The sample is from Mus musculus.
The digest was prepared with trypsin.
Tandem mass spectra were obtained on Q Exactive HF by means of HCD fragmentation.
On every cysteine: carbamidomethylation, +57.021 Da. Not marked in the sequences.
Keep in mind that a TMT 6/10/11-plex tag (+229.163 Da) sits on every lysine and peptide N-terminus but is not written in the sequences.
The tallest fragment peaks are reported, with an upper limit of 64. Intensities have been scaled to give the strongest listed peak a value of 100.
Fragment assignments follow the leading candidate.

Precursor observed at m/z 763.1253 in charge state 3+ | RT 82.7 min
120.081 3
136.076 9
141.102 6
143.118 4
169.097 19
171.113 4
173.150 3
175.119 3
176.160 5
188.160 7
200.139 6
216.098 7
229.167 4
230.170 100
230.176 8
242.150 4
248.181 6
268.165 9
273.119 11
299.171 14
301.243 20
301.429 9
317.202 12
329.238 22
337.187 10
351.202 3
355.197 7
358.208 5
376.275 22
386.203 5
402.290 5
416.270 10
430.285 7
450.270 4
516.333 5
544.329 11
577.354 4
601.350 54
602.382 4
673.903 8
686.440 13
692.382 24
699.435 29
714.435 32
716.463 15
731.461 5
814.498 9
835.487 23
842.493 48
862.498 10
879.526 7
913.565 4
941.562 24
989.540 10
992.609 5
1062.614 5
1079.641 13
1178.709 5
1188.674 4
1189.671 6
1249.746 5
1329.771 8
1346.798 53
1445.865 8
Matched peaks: 136.076: imm Y, 141.102: int PA-CO, 143.118: int GL-CO, 169.097: int PA, 171.113: int GL, 216.098: int SQ, 230.170: tag ion, 242.150: int LQ, 268.165: int VPA, 273.119: int SQG, 299.171: int QGL, 301.243: a1, 329.238: b1, 355.197: int PAVS, 376.275: y1, 386.203: int SQGL, 416.270: b2, 516.333: a3, 544.329: b3, 601.350: b4, 602.382: y3-NH3, 673.903: y10++, 686.440: a5, 699.435: y4-NH3, 714.435: b5, 716.463: y4, 814.498: a6, 835.487: y13-NH3++, 842.493: b6, 862.498: y5-NH3, 879.526: y5, 913.565: a7, 941.562: b7, 992.609: y6, 1062.614: y7-NH3, 1079.641: y7, 1178.709: y8, 1249.746: y9, 1329.771: y10-NH3, 1346.798: y10, 1445.865: y11
ID: VSQGLQVPAVSLYPSRK
Chance of being right: 0.99
Modified residues: only the fixed ones; Formula: C98[13C]8H177N25[15N]2O28; Mass error: +3.3 ppm; Neutral mass: 2286.354 Da; Residues the ladder does not order: P14-R16